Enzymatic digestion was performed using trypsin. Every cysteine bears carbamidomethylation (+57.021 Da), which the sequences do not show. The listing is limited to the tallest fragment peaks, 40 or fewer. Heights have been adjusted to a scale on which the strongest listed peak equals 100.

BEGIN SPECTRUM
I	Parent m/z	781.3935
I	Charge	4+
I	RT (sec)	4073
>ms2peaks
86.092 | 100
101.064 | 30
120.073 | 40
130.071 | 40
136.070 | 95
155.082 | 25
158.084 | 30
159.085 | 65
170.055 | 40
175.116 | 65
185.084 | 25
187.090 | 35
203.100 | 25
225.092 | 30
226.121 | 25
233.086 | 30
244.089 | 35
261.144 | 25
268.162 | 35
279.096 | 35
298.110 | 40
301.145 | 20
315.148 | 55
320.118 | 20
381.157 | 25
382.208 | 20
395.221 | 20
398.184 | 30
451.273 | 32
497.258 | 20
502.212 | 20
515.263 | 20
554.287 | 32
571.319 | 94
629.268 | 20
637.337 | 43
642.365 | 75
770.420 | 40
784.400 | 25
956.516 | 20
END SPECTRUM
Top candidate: WQTVYADQLGLVDSGLTTSMWQAPGLER, 90%
Chemical formula: C139H212N36O44S | Matched intensity: 37% | Cleavages seen: 7 of 27 | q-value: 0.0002 | Precursor neutral mass: 3121.545 Da
Matched peaks:
175.116: y1+
226.121: int(APG)
268.162: int(PGL)
298.110: b2-NH3+
315.148: b2+
398.184: b3-H2O+
497.258: b4-H2O+
515.263: b4+
554.287: y5-NH3+
571.319: y5+
642.365: y6+
770.420: y7+
956.516: y8+